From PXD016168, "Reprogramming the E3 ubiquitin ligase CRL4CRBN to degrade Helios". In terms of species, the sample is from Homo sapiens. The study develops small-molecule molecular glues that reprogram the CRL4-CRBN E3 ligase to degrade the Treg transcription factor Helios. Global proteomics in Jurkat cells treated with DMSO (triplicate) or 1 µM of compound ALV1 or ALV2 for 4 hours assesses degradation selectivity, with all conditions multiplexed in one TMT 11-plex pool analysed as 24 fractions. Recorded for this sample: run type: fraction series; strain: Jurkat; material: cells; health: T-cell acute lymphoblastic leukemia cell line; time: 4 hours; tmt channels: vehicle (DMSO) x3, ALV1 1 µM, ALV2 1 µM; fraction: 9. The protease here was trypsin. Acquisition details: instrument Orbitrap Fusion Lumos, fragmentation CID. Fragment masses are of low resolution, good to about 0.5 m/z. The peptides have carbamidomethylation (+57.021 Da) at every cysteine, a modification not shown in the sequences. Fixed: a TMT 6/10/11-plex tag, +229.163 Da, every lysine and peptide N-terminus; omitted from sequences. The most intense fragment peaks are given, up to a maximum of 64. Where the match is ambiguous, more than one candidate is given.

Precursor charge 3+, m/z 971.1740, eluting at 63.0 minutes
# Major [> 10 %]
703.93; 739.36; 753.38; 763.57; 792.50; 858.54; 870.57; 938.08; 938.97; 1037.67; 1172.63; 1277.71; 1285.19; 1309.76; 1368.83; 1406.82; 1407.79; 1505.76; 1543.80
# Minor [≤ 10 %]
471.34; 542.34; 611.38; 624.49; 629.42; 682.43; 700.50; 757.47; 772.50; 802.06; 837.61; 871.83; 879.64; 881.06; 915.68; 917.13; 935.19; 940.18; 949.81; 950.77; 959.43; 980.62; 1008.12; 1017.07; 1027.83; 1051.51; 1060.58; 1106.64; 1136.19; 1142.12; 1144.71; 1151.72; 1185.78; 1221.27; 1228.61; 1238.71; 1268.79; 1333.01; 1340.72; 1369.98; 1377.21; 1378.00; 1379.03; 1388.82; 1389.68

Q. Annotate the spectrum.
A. y6 624.49 | y8 792.50 | y9 879.64 | y10 980.62 | y11 1037.67 | y12 1151.72 | y13 1238.71 | y14 1309.76 | y15 1406.82 | y15++ 703.93 | y16 1543.80 | y16++ 772.50 | y18++ 870.57 | y21++ 1027.83 | y23++ 1106.64 | y24++ 1142.12 | y25++ 1185.78 | y26++ 1221.27 | y27++ 1277.71 | b2 471.34 | b3 542.34 | b4 629.42 | b5 700.50 | b6 757.47 | b7 858.54 | b8 915.68 | b10 1172.63 | b12 1368.83 | b13 1505.76 | b13++ 753.38 | b14++ 802.06 | b15++ 837.61 | b16++ 881.06 | b17++ 938.08 | b19++ 1017.07 | b20++ 1060.58 | b24++ 1228.61 | b25++ 1285.19 | y15-H2O 1388.82 | y16-H2O++ 763.57 | y27-H2O++ 1268.79 | b5-H2O 682.43 | b19-H2O++ 1008.12 | a12 1340.72 | b12 M+1 1369.98 | y15 M+1 1407.79

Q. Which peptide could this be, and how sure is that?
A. QLASAGTGPCPVHPASNGTSPAPALPAR
ID confidence: 99%

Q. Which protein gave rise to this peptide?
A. Retrotransposon Gag-like protein 6 (RTL6, Q6ICC9), residues 208 to 235.